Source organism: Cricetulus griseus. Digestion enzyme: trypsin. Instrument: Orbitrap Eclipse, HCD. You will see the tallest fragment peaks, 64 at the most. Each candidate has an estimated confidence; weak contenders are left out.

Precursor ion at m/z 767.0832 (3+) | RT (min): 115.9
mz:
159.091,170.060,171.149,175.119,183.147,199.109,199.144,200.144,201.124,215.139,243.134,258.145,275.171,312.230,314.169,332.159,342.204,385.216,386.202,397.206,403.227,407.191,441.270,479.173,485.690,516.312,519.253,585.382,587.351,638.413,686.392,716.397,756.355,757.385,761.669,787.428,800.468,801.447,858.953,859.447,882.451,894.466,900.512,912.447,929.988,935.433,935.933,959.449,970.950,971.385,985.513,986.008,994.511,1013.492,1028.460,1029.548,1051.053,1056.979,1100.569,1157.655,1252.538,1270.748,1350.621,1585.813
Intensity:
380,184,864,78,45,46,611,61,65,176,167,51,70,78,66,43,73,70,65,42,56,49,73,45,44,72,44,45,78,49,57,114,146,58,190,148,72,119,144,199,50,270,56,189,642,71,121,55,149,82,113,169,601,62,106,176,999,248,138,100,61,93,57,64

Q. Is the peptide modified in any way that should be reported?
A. Negative.

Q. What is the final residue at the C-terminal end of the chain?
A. K (lysine).

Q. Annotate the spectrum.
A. 275.171: y2 +QK, 403.227: y3 +Q, 516.312: y4 +L, 587.351: y5 +A, 716.397: y6 +E, 787.428: y7 +A, 900.512: y8 +L, 1029.548: y9 +E, 1157.655: y10 +K, 1270.748: y11 +L, 686.392: y12(2+) +T, 801.447: y14(2+) +ET, 858.953: y15(2+) +D, 894.466: y16(2+) +A, 929.988: y17(2+) +A, 994.511: y18(2+) +E, 1051.053: y19(2+) +L, 1100.569: y20(2+) +V, 199.144: b2 +VV, 312.230: b3 +L, 441.270: b4 +E, 258.145: y2-NH3, 386.202: y3-NH3, 385.216: y7-H2O(2+), 985.513: y18-H2O(2+), 986.008: y18-NH3(2+), 171.149: a2, 215.139: internal TL, 243.134: internal LE, 314.169: internal LEA, 342.204: internal VLE

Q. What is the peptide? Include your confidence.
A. VVLEAADETTLKELAEALQQK
Certainty: high

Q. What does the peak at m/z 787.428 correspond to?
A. The peak at m/z 787.428 comes from y7, that is, the last 7 residues (AEALQQK), charge 1+.